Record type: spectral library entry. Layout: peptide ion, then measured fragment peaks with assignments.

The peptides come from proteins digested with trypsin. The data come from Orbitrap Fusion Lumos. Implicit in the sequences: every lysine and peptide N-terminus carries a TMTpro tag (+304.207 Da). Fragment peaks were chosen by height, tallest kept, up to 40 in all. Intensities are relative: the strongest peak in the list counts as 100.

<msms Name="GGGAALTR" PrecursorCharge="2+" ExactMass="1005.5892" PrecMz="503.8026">
<m_z>880.475 851.478 849.470 847.459 845.459 834.452 777.432 775.426 774.424 759.409 731.437 703.443 702.390 645.364 618.353 590.357 576.320 570.301 547.316 519.323 494.797 481.788 476.279 472.783 463.235 460.287 459.217 433.272 389.251 372.223 362.237 305.215 300.062 299.062 276.166 259.140 232.176 230.170 226.818 175.119</m_z>
<y>7 100 43 75 64 12 8 4 3 1 14 2 4 3 33 2 1 1 14 2 3 3 2 1 2 1 1 5 2 3 1 1 2 1 3 7 2 3 5 17</y>
<assignment>"" "" "" "" "" "" "" "" "" "" "b6" "a6" "" "y7" "b5" "a5" "" "" "b4" "a4" "precursor-H2O 2+" "" "b3" "" "" "y4" "" "" "y3" "y3-NH3" "b1" "cleaved tag" "" "" "y2" "y2-NH3" "" "" "" "y1"</assignment>
</msms>
Confidence: confident